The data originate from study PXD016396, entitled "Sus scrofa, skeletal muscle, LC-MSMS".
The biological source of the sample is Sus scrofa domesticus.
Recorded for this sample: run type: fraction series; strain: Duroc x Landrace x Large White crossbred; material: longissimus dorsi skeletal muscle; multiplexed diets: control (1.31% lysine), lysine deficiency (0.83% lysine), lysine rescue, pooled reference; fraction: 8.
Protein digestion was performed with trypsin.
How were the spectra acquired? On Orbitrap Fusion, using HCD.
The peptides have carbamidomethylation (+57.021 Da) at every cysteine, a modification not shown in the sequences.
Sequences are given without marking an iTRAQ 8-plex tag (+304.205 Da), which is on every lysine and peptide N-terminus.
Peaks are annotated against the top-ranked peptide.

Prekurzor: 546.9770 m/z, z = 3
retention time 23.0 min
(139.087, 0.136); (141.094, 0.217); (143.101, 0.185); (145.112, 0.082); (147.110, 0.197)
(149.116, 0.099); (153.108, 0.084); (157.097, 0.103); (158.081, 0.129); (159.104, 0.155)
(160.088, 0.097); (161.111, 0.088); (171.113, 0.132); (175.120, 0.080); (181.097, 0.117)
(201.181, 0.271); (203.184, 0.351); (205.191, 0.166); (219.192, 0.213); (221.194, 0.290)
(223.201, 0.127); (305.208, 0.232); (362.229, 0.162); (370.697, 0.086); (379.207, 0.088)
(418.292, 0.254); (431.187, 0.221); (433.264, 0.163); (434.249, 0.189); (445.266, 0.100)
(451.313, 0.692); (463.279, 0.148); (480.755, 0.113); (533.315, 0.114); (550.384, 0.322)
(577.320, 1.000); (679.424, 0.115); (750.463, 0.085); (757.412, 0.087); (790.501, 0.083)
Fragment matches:
m/z 305.208: cleaved tag
m/z 362.229: b1
m/z 445.266: b2-H2O
m/z 451.313: y1
m/z 463.279: b2
m/z 550.384: y2
m/z 577.320: b3
m/z 679.424: y3
m/z 750.463: y4
m/z 757.412: b5-H2O
Candidates, best first:
  GTNPTNAEVK	secure, 99%
Modified residues: only the fixed ones | Monoisotopic mass: 1637.9198 Da | Mass error: -6.5 ppm | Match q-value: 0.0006 | Measured neutral mass: 1637.909 Da | Specificity: one end was not made by the enzyme | Order not fixed by the main ion series: P4-N6